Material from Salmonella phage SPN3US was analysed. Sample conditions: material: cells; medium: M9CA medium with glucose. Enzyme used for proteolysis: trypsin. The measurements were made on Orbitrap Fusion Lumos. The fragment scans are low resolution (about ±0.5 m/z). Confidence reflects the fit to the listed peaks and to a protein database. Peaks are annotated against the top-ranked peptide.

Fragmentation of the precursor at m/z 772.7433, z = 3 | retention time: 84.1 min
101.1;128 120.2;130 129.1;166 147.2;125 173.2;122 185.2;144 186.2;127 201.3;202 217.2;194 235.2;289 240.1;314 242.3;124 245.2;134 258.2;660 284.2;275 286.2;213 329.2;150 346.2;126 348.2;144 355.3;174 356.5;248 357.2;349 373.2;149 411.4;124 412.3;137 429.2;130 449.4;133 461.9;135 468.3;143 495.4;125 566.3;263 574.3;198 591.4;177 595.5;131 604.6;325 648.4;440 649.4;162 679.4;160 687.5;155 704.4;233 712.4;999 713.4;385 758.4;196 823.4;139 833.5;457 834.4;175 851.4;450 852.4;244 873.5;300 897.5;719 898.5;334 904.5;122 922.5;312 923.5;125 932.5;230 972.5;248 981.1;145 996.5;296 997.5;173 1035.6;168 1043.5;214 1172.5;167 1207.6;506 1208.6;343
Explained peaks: 147.2 [y1], 284.2 [y2], 355.3 [y3], 468.3 [y4], 712.4 [y6], 897.5 [y8], 449.4 [y8++], 996.5 [y9], 258.2 [b2], 357.2 [b3], 591.4 [b5], 704.4 [b6], 922.5 [b8], 461.9 [b8++], 1035.6 [b9], 1207.6 [b11], 604.6 [b11++], 129.1 [y1-H2O], 240.1 [b2-H2O], 574.3 [b5-NH3], 833.5 [b7-H2O], 904.5 [b8-H2O], 595.5 [b11-H2O++], 329.2 [a3], 687.5 [b6-NH3 or y19+++], 851.4 [b7 or b16++], 120.2 [Imm-F], 713.4 [y6 isotope], 898.5 [y8 isotope], 923.5 [b8 isotope], 997.5 [y9 isotope], 1208.6 [b11 isotope]
Proposed sequence: [Acetyl]-TNVPHIFAIGDIVGQPM[Oxidation]LAHK
Est. probability: 85%
Modifications: acetylation on the N-terminus and oxidation on M17
Formula: C105H166N28O29S
Calculated monoisotopic mass: 2315.2096 Da
Mass error: -0.7 ppm
Matched intensity: 61%
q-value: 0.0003
Order taken from the database: T1-N2, P4-H5, F7-A8, G10-D11, G14-Q15, P16-M17